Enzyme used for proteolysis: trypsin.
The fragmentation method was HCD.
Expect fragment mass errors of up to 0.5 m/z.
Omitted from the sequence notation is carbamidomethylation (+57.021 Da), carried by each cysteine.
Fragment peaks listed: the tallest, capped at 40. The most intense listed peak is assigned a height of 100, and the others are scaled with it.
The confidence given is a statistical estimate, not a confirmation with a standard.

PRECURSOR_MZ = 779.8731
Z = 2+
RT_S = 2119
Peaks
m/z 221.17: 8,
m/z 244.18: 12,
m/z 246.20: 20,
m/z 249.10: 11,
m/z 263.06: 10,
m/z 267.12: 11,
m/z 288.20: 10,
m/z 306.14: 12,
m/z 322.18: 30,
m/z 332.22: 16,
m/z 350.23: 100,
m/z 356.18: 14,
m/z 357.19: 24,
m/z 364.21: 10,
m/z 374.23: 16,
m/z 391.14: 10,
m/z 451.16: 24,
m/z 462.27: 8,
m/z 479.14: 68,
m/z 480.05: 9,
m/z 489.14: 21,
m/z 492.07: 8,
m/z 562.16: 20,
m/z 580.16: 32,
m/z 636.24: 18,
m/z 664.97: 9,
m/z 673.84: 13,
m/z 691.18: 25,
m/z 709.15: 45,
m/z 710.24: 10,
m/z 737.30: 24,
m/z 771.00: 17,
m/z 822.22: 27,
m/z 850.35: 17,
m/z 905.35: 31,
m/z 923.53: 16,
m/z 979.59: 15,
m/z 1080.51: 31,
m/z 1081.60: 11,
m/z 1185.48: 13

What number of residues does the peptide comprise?
It contains 13 residues.

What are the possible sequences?
1) (pyro)-QTHETELTFDQVK (0.99)

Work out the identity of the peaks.
350.23 is b3, 479.14 is b4, 709.15 is b6, 580.16 is b5, 905.35 is b8-18, 1080.51 is y9, 322.18 is a3, 822.22 is b7, 691.18 is b6-18, 737.30 is y6, 451.16 is a4, 357.19 is y3-17, 489.14 is y4, 246.20 is y2, 562.16 is b5-18, 636.24 is y5, 850.35 is y7, 771.00 is p-18^2+, 374.23 is y3, 923.53 is b8, 332.22 is b3-18, 979.59 is y8, 356.18 is y3-18, 1185.48 is b10, 673.84 is y11^2+, 1081.60 is y9 M+1, 710.24 is b6 M+1, 664.97 is y11-18^2+, 480.05 is b4 M+1

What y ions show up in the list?
y2, y3, y4, y5, y6, y7, y8, y9 and y11.

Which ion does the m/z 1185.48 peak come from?
Identity of m/z 1185.48: b10 - the first 10 residues (QTHETELTFD), charge 1+.